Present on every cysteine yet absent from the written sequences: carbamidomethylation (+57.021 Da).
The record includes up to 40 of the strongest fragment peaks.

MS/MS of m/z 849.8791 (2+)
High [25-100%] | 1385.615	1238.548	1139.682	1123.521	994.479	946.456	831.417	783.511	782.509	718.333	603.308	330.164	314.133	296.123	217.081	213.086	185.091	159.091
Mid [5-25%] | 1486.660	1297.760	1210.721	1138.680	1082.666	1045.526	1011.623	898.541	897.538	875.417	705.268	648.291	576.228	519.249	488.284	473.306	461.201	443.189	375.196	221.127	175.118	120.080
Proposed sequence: DPTFDEYLDDIAER
P(correct): 99%
Mods: none | Molecular formula: C74H107N17O29 | Calculated mass: 1697.7421 Da | Error: +0.9 ppm | Share of listed intensity explained: 60% | Bonds covered: 11 of 13 | Observed mass: 1697.744 Da | Order not shown by the fragments: D1-P2, A12-E13
Annotated peaks: 120.080 (Imm-F), 175.118 (y1), 185.091 (a2), 213.086 (b2), 296.123 (b3-H2O), 314.133 (b3), 375.196 (y3), 443.189 (b4-H2O), 461.201 (b4), 488.284 (y4), 576.228 (b5), 603.308 (y5), 705.268 (b6), 718.333 (y6), 831.417 (y7), 994.479 (y8), 1123.521 (y9), 1238.548 (y10), 1385.615 (y11), 1486.660 (y12)
Likely interfering peptide: SEIASAGAIDPLVNVLK, 2+, precursor 848.98. Ions: 217.081 (b2), 330.164 (b3), 473.306 (y4), 782.509 (y7), 897.538 (y8), 1138.680 (y11)

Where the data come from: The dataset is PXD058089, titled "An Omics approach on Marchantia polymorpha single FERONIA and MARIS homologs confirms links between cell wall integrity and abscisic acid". The sample comes from Marchantia polymorpha. Sample details: run type: fraction series; material: thallus with rhizoids; pooled conditions: Tak-1, Tak-2, Mpfer-1, Mpmri-1; extract: strong cation exchange fractionation; fraction: SCX fraction 5. Digestion of the proteins employed trypsin. Instrument: Q Exactive Plus (fragmentation by HCD).